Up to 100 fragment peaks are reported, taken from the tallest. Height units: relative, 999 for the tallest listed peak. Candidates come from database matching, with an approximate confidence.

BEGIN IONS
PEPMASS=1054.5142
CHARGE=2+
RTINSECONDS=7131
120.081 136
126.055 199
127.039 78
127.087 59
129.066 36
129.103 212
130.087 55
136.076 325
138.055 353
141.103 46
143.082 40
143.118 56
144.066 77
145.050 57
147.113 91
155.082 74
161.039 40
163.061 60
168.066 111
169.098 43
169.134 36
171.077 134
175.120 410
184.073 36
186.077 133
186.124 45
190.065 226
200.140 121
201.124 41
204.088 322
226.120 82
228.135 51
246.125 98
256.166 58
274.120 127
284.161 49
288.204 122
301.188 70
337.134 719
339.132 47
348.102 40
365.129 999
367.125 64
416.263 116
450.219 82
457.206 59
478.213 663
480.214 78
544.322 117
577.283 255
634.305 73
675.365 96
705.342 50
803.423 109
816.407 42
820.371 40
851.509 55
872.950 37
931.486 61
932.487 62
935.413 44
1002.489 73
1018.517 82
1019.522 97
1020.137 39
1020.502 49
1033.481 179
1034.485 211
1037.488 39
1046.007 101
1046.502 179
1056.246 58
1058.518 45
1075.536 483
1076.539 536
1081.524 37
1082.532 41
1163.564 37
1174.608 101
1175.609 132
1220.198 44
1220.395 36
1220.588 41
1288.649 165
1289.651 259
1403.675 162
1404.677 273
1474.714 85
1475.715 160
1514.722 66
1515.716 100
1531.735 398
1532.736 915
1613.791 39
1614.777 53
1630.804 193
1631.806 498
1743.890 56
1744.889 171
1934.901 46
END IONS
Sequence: [+57.0215]-C[+57.0215]FIVGADNVGSQQMQQIR
Assignment confidence: 0.70
Matched peaks: 175.120 -> y1 | 288.204 -> y2 | 416.263 -> y3 | 544.322 -> y4 | 675.365 -> y5 | 803.423 -> y6 | 931.486 -> y7 | 1018.517 -> y8 | 1075.536 -> y9 | 1174.608 -> y10 | 1288.649 -> y11 | 1403.675 -> y12 | 1474.714 -> y13 | 1531.735 -> y14 | 1630.804 -> y15 | 1743.890 -> y16 | 365.129 -> b2 | 478.213 -> b3 | 577.283 -> b4 | 634.305 -> b5 | 705.342 -> b6 | 820.371 -> b7 | 1033.481 -> b9 | 1058.518 -> y9-NH3 | 1514.722 -> y14-NH3 | 1613.791 -> y15-NH3 | 190.065 -> a1 | 337.134 -> a2 | 450.219 -> a3 | 129.066 -> int GA | 228.135 -> int VGA | 120.081 -> immonium F | 932.487 -> y7 isotope | 1019.522 -> y8 isotope | 1034.485 -> b9 isotope | 1076.539 -> y9 isotope | 1175.609 -> y10 isotope | 1289.651 -> y11 isotope | 1404.677 -> y12 isotope | 1515.716 -> y14-NH3 isotope

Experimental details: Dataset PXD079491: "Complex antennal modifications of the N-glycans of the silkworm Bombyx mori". Material from Bombyx mori was analysed. Recorded for this sample: extract: HILIC glycopeptide enrichment, trypsin in-solution digest. The proteins underwent trypsin digestion. Tandem mass spectra were obtained on Q Exactive HF by means of HCD fragmentation.